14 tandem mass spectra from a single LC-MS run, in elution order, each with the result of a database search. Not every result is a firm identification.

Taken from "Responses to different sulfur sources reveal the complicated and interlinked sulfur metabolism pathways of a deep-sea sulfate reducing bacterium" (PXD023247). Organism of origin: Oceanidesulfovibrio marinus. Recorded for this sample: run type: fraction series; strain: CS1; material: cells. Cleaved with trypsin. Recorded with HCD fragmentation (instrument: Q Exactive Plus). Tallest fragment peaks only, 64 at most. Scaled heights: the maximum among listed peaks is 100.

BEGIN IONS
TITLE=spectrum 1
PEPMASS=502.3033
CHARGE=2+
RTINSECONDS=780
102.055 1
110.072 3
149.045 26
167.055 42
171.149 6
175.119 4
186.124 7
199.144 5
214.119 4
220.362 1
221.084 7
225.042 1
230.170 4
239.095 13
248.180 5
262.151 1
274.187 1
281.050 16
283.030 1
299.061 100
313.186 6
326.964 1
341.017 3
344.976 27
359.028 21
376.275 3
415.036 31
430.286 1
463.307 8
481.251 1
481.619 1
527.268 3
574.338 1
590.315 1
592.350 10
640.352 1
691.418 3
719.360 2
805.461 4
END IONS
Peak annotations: 102.055 (imm. E) | 171.149 (a2) | 199.144 (b2) | 230.170 (tag ion) | 313.186 (b3) | 376.275 (y1) | 463.307 (y2) | 574.338 (y3-H2O) | 592.350 (y3) | 691.418 (y4) | 805.461 (y5)
Best match: VVNVESK[+229.1629] (80%) or something else (20%)

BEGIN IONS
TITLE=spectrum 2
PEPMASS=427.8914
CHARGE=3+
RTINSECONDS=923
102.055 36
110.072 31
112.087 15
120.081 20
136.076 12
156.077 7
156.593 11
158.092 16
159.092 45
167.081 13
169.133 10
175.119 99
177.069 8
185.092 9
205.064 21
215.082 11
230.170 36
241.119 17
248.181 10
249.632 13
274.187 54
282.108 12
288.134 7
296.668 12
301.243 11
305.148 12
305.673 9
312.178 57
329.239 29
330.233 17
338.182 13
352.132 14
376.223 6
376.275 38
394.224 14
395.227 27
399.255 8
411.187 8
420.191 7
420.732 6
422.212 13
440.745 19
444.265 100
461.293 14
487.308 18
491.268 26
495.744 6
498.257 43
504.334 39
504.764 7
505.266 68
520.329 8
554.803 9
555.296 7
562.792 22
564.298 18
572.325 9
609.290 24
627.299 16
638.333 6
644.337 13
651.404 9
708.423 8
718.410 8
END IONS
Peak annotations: 102.055 (imm. E) | 110.072 (imm. H) | 112.087 (imm. R-NH3) | 156.593 (y2++) | 158.092 (y1-NH3) | 159.092 (imm. W) | 175.119 (y1) | 230.170 (tag ion) | 241.119 (y3-NH3++) | 249.632 (y3++) | 301.243 (a1) | 305.148 (y4-H2O++) | 312.178 (y2) | 329.239 (b1) | 411.187 (y6-NH3++) | 422.212 (precursor-NH3+++) | 444.265 (b2) | 498.257 (y3) | 555.296 (b3-NH3) | 572.325 (b3) | 609.290 (y4-H2O) | 627.299 (y4) | 638.333 (b4-NH3)
Best match: [+229.1629]-VDQT[-18.0106]EWHR (80%) or [+229.1629]-VDQTE[-18.0106]WHR (10%)

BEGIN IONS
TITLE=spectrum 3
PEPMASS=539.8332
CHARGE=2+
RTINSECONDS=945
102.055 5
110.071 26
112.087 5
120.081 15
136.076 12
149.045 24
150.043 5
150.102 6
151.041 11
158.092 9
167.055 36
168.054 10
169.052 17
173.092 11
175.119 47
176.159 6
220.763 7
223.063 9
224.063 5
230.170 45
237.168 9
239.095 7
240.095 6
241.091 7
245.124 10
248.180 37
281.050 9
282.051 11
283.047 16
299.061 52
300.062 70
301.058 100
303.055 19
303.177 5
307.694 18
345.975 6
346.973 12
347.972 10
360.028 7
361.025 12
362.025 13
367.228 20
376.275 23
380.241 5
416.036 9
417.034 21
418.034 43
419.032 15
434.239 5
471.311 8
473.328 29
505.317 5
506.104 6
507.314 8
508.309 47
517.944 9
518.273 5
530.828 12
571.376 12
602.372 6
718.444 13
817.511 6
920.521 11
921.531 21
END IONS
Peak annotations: 112.087 (imm. R-NH3) | 120.081 (imm. F) | 158.092 (y1-NH3) | 175.119 (y1) | 230.170 (tag ion) | 245.124 (y2-NH3) | 530.828 (precursor-H2O++) | 571.376 (b4) | 718.444 (b5) | 817.511 (b6)
Best match: [+229.1629]-KGGVFVSR (40%) or K[+229.1629]GGVFVSR (30%) or something else (30%)

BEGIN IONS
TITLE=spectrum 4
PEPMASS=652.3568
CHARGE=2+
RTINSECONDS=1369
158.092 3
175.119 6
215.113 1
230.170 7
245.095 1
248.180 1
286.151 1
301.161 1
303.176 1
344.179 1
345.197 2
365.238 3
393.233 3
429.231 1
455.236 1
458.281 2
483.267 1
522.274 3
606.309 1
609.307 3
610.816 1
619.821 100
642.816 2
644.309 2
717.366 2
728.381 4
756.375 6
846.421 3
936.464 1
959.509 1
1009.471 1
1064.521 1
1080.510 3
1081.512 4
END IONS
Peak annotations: 158.092 (y1-NH3) | 175.119 (y1) | 230.170 (tag ion) | 345.197 (b1) | 458.281 (b2) | 959.509 (y9)
Best match: [+229.1629]-DLPTESGSLR (60%) or something else (40%)

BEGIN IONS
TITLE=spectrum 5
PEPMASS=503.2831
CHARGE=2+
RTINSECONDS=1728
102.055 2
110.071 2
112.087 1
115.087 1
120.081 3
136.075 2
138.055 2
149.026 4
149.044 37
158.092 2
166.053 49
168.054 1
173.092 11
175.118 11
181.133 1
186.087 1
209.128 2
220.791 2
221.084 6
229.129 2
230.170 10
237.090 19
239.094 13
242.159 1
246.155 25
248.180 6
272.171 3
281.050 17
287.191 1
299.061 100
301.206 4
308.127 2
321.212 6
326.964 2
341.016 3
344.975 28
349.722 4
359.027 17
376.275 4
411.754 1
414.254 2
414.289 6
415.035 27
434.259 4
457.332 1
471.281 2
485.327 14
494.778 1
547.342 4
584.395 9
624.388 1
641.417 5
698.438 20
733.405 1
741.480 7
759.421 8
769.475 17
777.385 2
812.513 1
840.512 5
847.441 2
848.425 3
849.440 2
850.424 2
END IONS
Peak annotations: 102.055 (y1-CH4SO) | 166.053 (y1) | 173.092 (y2-CH4SO) | 186.087 (int(GGA)) | 230.170 (tag ion) | 237.090 (y2) | 301.206 (b1) | 308.127 (y3) | 414.289 (b2) | 457.332 (a3) | 471.281 (precursor-CH4SO++) | 485.327 (b3) | 584.395 (b4) | 641.417 (b5) | 698.438 (b6) | 741.480 (a7) | 769.475 (b7) | 812.513 (a8) | 840.512 (b8)
Best match: [+229.1629]-ALAVGGAAM[+15.9949] (99%)
Elemental formula: C40[13C]4H77N10[15N]O13S; Share of listed intensity explained: 33%; Order not fixed by the main ion series: none

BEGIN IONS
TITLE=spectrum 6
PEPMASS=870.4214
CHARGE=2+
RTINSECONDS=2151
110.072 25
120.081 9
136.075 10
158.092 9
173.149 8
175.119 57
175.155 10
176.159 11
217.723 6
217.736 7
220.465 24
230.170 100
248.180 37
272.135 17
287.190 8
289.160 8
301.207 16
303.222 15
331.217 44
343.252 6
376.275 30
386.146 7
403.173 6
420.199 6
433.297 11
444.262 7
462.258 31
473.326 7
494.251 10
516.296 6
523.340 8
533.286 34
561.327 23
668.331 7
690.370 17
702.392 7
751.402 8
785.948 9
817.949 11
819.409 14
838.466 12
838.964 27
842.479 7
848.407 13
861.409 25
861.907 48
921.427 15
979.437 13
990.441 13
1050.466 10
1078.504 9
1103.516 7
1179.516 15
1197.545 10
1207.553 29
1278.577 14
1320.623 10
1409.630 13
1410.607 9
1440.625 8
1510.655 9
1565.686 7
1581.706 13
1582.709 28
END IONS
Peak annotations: 158.092 (y1-NH3) | 175.119 (y1) | 230.170 (tag ion) | 272.135 (y2-NH3) | 289.160 (y2) | 303.222 (a1) | 331.217 (b1) | 403.173 (y3-NH3) | 420.199 (y3) | 462.258 (b2) | 533.286 (y4) | 561.327 (b3) | 690.370 (b4) | 819.409 (b5) | 861.409 (precursor-H2O++) | 861.907 (precursor-NH3++) | 921.427 (y7) | 979.437 (b6) | 1050.466 (y8) | 1078.504 (b7) | 1179.516 (y9) | 1207.553 (b8) | 1278.577 (y10) | 1320.623 (b9) | 1409.630 (y11)
Best match: [+229.1629]-TMVEEC[+57.0215]VELMNR (99%)
Elemental formula: C68[13C]4H123N18[15N]O24S3; Share of listed intensity explained: 55%; Order not fixed by the main ion series: none

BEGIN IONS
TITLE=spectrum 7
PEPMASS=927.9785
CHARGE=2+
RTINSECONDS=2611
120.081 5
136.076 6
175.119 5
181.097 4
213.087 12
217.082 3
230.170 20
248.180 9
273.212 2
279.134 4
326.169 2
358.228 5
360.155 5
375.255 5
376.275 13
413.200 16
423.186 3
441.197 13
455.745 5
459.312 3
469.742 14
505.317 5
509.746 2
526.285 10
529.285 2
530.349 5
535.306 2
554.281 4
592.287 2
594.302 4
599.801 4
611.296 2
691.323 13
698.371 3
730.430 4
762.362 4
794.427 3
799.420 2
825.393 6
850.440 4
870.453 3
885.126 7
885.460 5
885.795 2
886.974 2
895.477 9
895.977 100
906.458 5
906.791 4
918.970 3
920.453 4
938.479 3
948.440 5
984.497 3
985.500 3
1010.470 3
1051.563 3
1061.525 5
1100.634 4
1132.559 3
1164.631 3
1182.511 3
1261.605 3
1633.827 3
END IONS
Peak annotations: 230.170 (tag ion) | 358.228 (b1) | 376.275 (y1) | 459.312 (y2-CH4SO) | 530.349 (y3-CH4SO) | 691.323 (b3) | 730.430 (y5-CH4SO) | 762.362 (b4) | 794.427 (y5) | 895.977 (precursor-CH4SO++) | 918.970 (precursor-H2O++) | 948.440 (b5) | 1061.525 (b6) | 1100.634 (y8-CH4SO) | 1132.559 (b7) | 1164.631 (y8) | 1261.605 (b8)
Best match: [+229.1629]-QW[+31.9898]DAWIAEAM[+15.9949]K[+229.1629] (40%) or something else (60%)

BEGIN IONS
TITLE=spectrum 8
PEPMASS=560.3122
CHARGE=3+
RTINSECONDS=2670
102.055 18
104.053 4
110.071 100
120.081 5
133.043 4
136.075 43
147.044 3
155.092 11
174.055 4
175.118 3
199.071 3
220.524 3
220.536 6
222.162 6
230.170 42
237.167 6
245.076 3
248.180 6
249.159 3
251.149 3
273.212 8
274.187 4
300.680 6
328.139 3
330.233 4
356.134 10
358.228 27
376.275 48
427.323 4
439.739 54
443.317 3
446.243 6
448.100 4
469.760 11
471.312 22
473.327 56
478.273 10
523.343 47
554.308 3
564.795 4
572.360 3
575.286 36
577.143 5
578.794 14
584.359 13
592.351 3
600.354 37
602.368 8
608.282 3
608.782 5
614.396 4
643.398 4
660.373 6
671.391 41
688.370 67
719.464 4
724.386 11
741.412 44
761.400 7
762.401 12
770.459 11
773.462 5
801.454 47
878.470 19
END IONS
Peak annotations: 102.055 (imm. E) | 110.071 (imm. H) | 120.081 (imm. F) | 230.170 (tag ion) | 251.149 (int(IH)) | 328.139 (int(HW[+31.9898]-CO)) | 356.134 (int(HW[+31.9898])) | 376.275 (y1) | 439.739 (y4++) | 446.243 (b2) | 469.760 (b6++) | 523.343 (y2) | 554.308 (precursor-H2O+++) | 575.286 (b3) | 578.794 (b7++) | 660.373 (a4) | 688.370 (b4) | 724.386 (y3-NH3) | 741.412 (y3) | 773.462 (a5) | 801.454 (b5) | 878.470 (y4)
Best match: [+229.1629]-SEELIHW[+31.9898]FK[+229.1629] (90%)
Elemental formula: C73[13C]8H121N15[15N]2O21; Share of listed intensity explained: 59%; Order not fixed by the main ion series: S1-E2

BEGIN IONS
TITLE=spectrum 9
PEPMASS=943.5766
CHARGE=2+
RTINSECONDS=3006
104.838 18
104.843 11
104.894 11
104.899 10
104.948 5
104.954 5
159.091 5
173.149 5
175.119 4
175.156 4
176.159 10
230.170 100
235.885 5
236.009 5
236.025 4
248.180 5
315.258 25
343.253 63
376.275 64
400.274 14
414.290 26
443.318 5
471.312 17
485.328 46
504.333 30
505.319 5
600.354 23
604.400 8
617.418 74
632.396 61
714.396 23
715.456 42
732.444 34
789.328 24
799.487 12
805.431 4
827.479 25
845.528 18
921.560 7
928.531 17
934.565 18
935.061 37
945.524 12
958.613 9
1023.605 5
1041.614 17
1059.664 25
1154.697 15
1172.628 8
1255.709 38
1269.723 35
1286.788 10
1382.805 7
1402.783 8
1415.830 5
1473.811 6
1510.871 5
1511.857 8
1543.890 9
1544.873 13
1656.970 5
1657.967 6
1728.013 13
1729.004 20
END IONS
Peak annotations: 230.170 (tag ion) | 315.258 (a1) | 343.253 (b1) | 376.275 (y1) | 400.274 (b2) | 443.318 (a3) | 471.312 (b3) | 504.333 (y2) | 600.354 (b4) | 617.418 (y3) | 714.396 (b5) | 732.444 (y4) | 799.487 (a6) | 827.479 (b6) | 845.528 (y5) | 928.531 (b7) | 934.565 (precursor-H2O++) | 935.061 (precursor-NH3++) | 958.613 (y6) | 1023.605 (b8-H2O) | 1041.614 (b8) | 1059.664 (y7) | 1154.697 (b9) | 1269.723 (b10) | 1286.788 (y9) | 1382.805 (b11) | 1415.830 (y10) | 1510.871 (b12) | 1543.890 (y12)
Best match: [+229.1629]-LGAENITLIDIQK[+229.1629] (99%)
Elemental formula: C79[13C]8H150N18[15N]2O25; Share of listed intensity explained: 61%; Order not fixed by the main ion series: none

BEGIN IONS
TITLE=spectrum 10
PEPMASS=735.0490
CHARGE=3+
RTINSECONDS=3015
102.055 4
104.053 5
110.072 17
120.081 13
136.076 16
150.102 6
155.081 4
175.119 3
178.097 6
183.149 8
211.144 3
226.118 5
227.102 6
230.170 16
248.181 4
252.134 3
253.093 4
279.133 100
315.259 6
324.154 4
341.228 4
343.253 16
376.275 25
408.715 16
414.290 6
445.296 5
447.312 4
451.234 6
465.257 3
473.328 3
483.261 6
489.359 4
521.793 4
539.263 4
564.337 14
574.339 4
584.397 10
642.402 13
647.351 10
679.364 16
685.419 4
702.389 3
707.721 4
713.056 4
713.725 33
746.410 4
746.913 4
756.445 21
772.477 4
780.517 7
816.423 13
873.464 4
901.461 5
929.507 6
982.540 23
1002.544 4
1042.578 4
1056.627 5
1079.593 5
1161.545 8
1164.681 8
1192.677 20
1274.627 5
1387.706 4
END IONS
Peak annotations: 102.055 (imm. E) | 104.053 (imm. M) | 110.072 (imm. H) | 230.170 (tag ion) | 315.259 (a1) | 343.253 (b1) | 376.275 (y1) | 408.715 (y5++) | 465.257 (y6++) | 521.793 (y7++) | 564.337 (y3) | 679.364 (y4) | 816.423 (y5) | 873.464 (a5) | 901.461 (b5) | 929.507 (y6) | 1161.545 (b7) | 1274.627 (b8) | 1387.706 (b9)
Best match: [+229.1629]-LPENW[+31.9898]MEILHDGMK[+229.1629] (85%) or something else (15%)
Elemental formula: C92[13C]8H157N21[15N]2O28S2; Share of listed intensity explained: 31%; Order not fixed by the main ion series: P2-W5, M6-E7, G12-M13

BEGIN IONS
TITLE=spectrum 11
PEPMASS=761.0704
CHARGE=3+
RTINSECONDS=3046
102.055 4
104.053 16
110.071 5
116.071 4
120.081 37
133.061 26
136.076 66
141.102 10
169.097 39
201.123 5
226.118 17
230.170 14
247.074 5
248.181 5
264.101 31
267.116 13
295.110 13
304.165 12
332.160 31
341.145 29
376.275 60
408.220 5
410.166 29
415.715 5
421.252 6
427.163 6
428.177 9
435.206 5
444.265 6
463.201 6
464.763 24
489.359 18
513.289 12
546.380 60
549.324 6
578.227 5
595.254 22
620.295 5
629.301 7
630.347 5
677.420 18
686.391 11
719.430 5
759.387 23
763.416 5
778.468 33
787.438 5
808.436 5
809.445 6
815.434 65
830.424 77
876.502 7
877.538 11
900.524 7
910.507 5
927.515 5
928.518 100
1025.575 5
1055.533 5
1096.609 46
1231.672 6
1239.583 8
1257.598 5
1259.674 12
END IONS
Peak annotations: 102.055 (imm. E) | 104.053 (imm. M) | 120.081 (imm. F) | 230.170 (tag ion) | 341.145 (int(PQD)) | 376.275 (y1) | 428.177 (int(PQDS)) | 489.359 (y2) | 546.380 (y3) | 630.347 (b4) | 677.420 (y4) | 759.387 (b5) | 778.468 (y5) | 830.424 (b6) | 877.538 (y6) | 1055.533 (b8) | 1239.583 (b10-H2O) | 1257.598 (b10)
Best match: [+229.1629]-E[-18.0106]AFAEAPQDSFVTMGIK[+229.1629] (70%) or [+229.1629]-EAFAE[-18.0106]APQDSFVTMGIK[+229.1629] (15%) or something else (15%)

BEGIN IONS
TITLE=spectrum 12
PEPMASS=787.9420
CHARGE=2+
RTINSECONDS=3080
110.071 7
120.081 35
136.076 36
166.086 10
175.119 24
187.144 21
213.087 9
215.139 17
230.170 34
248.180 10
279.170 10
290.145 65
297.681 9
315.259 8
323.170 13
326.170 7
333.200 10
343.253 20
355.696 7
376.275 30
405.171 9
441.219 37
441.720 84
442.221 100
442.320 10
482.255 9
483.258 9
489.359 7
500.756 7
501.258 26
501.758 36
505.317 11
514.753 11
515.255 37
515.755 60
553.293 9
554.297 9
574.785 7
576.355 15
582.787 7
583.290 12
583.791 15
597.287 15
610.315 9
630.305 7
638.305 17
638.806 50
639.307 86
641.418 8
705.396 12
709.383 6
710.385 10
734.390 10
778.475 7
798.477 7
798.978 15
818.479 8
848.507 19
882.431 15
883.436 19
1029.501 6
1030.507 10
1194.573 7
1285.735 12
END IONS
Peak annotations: 120.081 (imm. F) | 175.119 (y1) | 230.170 (tag ion) | 290.145 (y2) | 315.259 (a1) | 343.253 (b1) | 405.171 (y3) | 441.720 (y8-NH3++) | 442.320 (b2) | 515.255 (y9-NH3++) | 553.293 (int(PINLN[+0.9840])) | 882.431 (y8-NH3) | 1029.501 (y9-NH3) | 1285.735 (b10)
Best match: [+229.1629]-LVSFGPINLN[+0.9840]DR (50%) or something else (50%)

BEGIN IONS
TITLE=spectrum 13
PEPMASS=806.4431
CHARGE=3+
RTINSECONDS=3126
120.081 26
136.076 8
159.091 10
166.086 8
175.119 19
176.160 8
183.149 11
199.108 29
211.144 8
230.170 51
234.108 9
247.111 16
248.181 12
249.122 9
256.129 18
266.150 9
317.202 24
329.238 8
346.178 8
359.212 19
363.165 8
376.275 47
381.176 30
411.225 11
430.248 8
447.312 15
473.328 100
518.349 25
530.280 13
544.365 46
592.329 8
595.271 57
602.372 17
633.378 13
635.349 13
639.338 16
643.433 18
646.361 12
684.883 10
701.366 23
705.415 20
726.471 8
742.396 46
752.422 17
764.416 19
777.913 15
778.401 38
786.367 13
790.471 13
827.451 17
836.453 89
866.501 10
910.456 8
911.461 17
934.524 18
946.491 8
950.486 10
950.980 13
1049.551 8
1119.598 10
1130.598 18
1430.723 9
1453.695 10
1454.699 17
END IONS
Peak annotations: 136.076 (imm. Y) | 230.170 (tag ion) | 376.275 (y1) | 447.312 (y2) | 518.349 (y3) | 530.280 (b5++) | 633.378 (y4) | 635.349 (b7++) | 684.883 (b8++) | 742.396 (b9++) | 764.416 (y5) | 777.913 (b10++) | 827.451 (b11++) | 934.524 (y7) | 950.486 (b13++) | 950.980 (b13++ iso1) | 1049.551 (y8) | 1130.598 (y9-H2O)
Best match: [+229.1629]-C[+47.9847]TGYK[+229.1629]PLVDAVMDAAK[+229.1629] (85%) or something else (15%)
Elemental formula: C97[13C]12H180N21[15N]3O32S2; Share of listed intensity explained: 29%; Order not fixed by the main ion series: C1-K5, P6-L7

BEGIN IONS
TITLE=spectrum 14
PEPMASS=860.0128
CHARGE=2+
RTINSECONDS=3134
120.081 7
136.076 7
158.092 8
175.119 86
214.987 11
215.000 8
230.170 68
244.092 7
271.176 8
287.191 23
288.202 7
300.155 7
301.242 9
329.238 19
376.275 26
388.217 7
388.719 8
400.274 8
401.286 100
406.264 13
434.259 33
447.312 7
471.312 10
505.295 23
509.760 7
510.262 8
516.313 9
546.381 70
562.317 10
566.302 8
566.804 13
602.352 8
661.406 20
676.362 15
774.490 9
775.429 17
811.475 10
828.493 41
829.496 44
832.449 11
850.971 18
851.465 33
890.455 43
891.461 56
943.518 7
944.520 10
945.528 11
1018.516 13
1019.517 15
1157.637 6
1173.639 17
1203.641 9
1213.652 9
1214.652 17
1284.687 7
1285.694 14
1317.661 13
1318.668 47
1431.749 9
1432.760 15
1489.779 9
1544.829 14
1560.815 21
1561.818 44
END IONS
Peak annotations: 230.170 (tag ion) | 301.242 (a1) | 329.238 (b1) | 376.275 (y1) | 400.274 (b2) | 471.312 (b3) | 546.381 (y3) | 602.352 (b4) | 661.406 (y4) | 774.490 (y5) | 832.449 (b6) | 945.528 (b7) | 1173.639 (b9)
Best match: [+229.1629]-VAAMTEILN[+0.9840]GIK[+229.1629] (99%)
Elemental formula: C71[13C]8H137N15[15N]2O22S; Share of listed intensity explained: 23%; Order not fixed by the main ion series: T5-E6, G10-I11